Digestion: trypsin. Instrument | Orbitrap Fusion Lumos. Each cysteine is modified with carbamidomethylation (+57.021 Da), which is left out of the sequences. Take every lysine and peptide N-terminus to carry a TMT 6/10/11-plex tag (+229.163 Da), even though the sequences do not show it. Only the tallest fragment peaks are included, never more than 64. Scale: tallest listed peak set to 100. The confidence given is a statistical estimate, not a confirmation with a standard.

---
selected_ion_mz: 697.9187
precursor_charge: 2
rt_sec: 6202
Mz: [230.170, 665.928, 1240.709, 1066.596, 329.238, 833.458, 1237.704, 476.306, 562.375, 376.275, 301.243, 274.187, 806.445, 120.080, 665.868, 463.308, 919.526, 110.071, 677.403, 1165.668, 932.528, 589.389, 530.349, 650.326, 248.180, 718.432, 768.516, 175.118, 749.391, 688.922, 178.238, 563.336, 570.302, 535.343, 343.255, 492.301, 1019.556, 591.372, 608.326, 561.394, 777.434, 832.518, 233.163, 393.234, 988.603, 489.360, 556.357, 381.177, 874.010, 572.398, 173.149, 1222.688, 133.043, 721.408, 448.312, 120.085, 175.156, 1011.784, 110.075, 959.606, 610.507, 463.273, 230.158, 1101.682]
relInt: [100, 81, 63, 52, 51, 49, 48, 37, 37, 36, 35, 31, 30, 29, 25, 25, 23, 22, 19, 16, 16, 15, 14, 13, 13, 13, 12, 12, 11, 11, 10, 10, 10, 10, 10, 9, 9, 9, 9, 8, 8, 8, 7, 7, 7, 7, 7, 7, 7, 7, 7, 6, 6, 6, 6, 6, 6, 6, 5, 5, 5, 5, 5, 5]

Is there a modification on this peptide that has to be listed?
No, there is none to report.

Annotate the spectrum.
mz,ion
376.28,y1
463.31,y2
562.38,y3
677.40,y4
806.45,y5
919.53,y6
1066.60,y7
329.24,b1
476.31,b2
589.39,b3
718.43,b4
833.46,b5
932.53,b6
1019.56,b7
301.24,a1
448.31,a2
561.39,a3
120.08,Imm-F
230.17,tag ion

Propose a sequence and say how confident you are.
VFIEDVSK (confidence 0.99)